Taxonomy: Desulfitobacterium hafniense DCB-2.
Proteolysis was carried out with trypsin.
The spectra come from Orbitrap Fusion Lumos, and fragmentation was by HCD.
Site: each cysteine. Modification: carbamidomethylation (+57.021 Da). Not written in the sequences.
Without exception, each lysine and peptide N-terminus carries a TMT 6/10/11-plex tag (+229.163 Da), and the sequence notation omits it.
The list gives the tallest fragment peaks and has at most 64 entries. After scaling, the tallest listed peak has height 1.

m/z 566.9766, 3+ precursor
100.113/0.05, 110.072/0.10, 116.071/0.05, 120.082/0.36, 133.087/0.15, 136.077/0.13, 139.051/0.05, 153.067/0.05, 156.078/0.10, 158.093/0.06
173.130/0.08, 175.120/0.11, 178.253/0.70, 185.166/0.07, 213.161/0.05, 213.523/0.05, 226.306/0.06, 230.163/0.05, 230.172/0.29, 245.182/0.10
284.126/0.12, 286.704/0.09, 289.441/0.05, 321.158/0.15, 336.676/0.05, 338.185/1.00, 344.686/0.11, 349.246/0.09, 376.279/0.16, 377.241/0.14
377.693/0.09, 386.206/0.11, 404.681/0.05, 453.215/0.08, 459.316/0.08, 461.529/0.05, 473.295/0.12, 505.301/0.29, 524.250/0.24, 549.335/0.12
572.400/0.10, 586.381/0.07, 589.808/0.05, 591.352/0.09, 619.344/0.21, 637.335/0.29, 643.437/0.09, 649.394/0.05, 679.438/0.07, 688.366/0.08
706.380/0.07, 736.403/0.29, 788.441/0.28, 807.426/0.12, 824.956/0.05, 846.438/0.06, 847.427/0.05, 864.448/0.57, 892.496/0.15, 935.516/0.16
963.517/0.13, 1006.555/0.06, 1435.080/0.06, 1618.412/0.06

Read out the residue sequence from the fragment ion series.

The neutral mass is 1697.908 Da for the 3+ precursor at m/z 566.9766.

Reading the y ions from the C-terminus, with water plus a proton (19.018) as the start:
y1 175.120: +156.102 = R
y2 338.185: +163.065 = Y
y3 453.215: +115.030 = D
y4 524.250: +71.035 = A
y5 637.335: +113.085 = L/I
y6 736.403: +99.068 = V
y 892.496: +156.093 = a gap consistent with R, or G + V
Intact peptide (MH+) less the final y ion: 806.42 = residues not identified by this step

Stepping through the b ions from the N-terminus, beginning from a proton (1.007):
b1 377.241: +376.234 = F with the terminal +229.16
b2 505.301: +128.060 = Q
b3 619.344: +114.043 = N
b4 706.380: +87.036 = S
b5 807.426: +101.046 = T
b6 864.448: +57.022 = G
b7 963.517: +99.069 = V

The matched peptide is FQNSTGVVLADYR, calculated mass 1697.894 Da. The steps do not tell L from I, so the letters chosen there are not shown by the ladders.

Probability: 99%
Peak labels: 175.120: y1 | 338.185: y2 | 453.215: y3 | 524.250: y4 | 637.335: y5 | 736.403: y6 | 892.496: y8 | 377.241: b1 | 505.301: b2 | 619.344: b3 | 706.380: b4 | 807.426: b5 | 864.448: b6 | 963.517: b7 | 158.093: y1-NH3 | 321.158: y2-NH3 | 688.366: b4-H2O | 846.438: b6-H2O | 847.427: b6-NH3 | 349.246: a1 | 591.352: a3 | 935.516: a7 | 185.166: VL-CO internal | 213.161: VL internal | 120.082: imm F | 136.077: imm Y | 230.172: cleaved tag